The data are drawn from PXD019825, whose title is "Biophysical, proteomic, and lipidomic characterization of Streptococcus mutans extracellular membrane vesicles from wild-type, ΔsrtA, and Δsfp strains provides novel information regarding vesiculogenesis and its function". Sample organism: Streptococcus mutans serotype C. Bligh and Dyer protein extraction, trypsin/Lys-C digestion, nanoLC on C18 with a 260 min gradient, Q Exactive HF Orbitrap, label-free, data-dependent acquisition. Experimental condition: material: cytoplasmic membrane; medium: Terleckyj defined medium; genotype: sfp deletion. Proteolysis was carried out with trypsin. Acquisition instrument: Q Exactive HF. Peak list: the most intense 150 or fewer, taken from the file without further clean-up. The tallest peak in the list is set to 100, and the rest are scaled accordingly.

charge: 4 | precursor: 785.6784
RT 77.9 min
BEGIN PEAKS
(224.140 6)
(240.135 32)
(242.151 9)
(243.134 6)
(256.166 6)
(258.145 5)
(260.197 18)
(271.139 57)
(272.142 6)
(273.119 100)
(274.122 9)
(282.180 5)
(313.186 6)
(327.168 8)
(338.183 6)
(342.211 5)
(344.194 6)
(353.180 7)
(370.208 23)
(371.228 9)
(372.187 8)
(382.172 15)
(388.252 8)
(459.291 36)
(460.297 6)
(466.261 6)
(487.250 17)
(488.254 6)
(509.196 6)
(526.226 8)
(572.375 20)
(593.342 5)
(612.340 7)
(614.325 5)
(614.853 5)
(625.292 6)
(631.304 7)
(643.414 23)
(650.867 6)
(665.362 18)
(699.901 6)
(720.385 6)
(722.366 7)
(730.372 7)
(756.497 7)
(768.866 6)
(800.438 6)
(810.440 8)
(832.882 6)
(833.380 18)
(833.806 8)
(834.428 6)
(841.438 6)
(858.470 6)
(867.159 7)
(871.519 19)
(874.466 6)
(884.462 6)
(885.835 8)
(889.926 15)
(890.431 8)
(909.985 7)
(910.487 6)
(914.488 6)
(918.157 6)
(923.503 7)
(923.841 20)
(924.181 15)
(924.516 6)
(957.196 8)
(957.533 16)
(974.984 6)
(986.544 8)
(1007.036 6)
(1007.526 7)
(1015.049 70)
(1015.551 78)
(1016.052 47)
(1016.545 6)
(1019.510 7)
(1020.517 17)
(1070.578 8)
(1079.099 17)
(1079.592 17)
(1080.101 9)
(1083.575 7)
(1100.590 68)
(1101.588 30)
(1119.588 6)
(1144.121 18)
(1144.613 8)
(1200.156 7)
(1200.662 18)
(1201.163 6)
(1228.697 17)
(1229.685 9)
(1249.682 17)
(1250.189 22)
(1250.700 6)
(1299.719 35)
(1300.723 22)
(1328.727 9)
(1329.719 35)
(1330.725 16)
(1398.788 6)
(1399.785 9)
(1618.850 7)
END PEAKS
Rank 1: SGQVNGVVLEKPIAEGYVAKNDDLAIAQIK
Confidence: very strong, 99%
Could also be: none in contention
Modified residues: none
Monoisotopic mass: 3138.6925 Da
Precursor error: -2.5 ppm
Bond coverage: 21 of 29
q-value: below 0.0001
Source protein: Transporter substrate-binding domain-containing protein (IGS65_004050, A0AAX1K4K2)
Protein positions: 189-218
Organism: Streptococcus mutans
Precursor neutral mass: 3138.684 Da
Labelled peaks: 260.197 = y2 +IK; 388.252 = y3 +Q; 459.291 = y4 +A; 572.375 = y5 +I; 643.414 = y6 +A; 756.497 = y7 +L; 871.519 = y8 +D; 986.544 = y9 +D; 1100.590 = y10 +N; 1228.697 = y11 +K; 614.853 = y11++; 1299.719 = y12 +A; 1398.788 = y13 +V; 699.901 = y13++; 1618.850 = y15 +GY; 874.466 = y16++ +E; 909.985 = y17++ +A; 1015.049 = y19++ +PI; 1079.099 = y20++ +K; 1200.156 = y22++ +LE; 800.438 = y22+++; 1249.682 = y23++ +V; 923.503 = y26+++ +NGV; 273.119 = b3 +SGQ; 372.187 = b4 +V; 918.157 = b27+++; 371.228 = y3-NH3; 1083.575 = y10-NH3; 957.533 = y18-H2O++; 1070.578 = y20-NH3++; 526.226 = b6-NH3; 625.292 = b7-NH3; 344.194 = a4; 240.135 = EK-H2O internal; 242.151 = QI internal; 243.134 = LE internal; 256.166 = GVV internal; 258.145 = EK internal; 271.139 = VNG internal; 282.180 = PIA internal; 313.186 = IAQ internal; 370.208 = VNGV internal; 631.304 = PIAEGY internal; 272.142 = VNG internal iso1; 274.122 = b3 iso1; 460.297 = y4 iso1; 910.487 = y17++ iso1; 923.841 = y26+++ iso1; 924.181 = y26+++ iso2; 924.516 = y26+++ iso3; 1015.551 = y19++ iso1; 1016.052 = y19++ iso2; 1016.545 = y19++ iso3; 1079.592 = y20++ iso1; 1080.101 = y20++ iso2; 1101.588 = y10 iso1; 1200.662 = y22++ iso1; 1201.163 = y22++ iso2; 1250.189 = y23++ iso1; 1250.700 = y23++ iso2; 1300.723 = y12 iso1; 1399.785 = y13 iso1